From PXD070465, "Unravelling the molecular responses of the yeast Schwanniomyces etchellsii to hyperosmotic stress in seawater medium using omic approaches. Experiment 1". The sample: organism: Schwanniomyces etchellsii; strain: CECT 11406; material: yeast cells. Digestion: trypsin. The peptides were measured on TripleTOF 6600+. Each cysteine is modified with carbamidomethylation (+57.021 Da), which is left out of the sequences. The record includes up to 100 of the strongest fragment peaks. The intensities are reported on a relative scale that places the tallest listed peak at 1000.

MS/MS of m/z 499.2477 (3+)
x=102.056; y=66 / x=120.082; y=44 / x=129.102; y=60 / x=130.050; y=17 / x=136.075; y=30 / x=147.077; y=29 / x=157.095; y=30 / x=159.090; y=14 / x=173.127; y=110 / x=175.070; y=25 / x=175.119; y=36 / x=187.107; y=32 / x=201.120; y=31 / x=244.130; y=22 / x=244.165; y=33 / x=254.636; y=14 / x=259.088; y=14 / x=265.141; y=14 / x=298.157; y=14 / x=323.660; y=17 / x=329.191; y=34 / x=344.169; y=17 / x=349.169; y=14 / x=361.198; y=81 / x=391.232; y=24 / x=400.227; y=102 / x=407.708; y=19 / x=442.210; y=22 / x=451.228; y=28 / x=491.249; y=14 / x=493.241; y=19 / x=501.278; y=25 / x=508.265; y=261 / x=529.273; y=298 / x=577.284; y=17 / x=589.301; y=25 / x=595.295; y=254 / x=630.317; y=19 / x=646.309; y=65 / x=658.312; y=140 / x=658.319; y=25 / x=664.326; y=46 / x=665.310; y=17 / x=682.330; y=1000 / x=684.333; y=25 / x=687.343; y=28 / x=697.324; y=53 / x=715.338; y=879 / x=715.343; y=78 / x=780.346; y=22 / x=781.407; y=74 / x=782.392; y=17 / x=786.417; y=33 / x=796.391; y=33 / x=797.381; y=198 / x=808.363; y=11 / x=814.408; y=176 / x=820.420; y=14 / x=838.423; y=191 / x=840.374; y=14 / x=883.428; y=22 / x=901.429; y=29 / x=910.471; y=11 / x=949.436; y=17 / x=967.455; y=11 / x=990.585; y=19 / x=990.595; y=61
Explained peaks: 175.119: y1; 361.198: y2; 508.265: y3; 254.636: y3++; 595.295: y4; 298.157: y4++; 682.330: y5; 781.407: y6; 838.423: y7; 967.455: y8; 329.191: b3; 400.227: b4; 529.273: b5; 265.141: b5++; 658.312: b6; 715.338: b7; 814.408: b8; 407.708: b8++; 901.429: b9; 451.228: b9++; 344.169: y2-NH3; 491.249: y3-NH3; 577.284: y4-H2O; 664.326: y5-H2O; 665.310: y5-NH3; 820.420: y7-H2O; 949.436: y8-H2O; 697.324: b7-H2O; 349.169: b7-H2O++; 796.391: b8-H2O; 797.381: b8-NH3; 883.428: b9-H2O; 442.210: b9-H2O++; 501.278: a5; 630.317: a6; 687.343: a7; 493.241: precursor-H2O+++; 147.077: SS-CO internal; 175.070: SS internal; 187.107: VS internal; 244.130: TAA internal; 102.056: imm. E; 120.082: imm. F; 159.090: imm. W
Ranking: {"RTAAEEGVSSFWR": "high"}
PTMs: none
Calculated mass: 1494.7215 Da
Mass error: -0.2 ppm
Intensity explained: 85%
Backbone bonds with an ion: 10 of 12
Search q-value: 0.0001
Order not fixed by the main ion series: R1-A3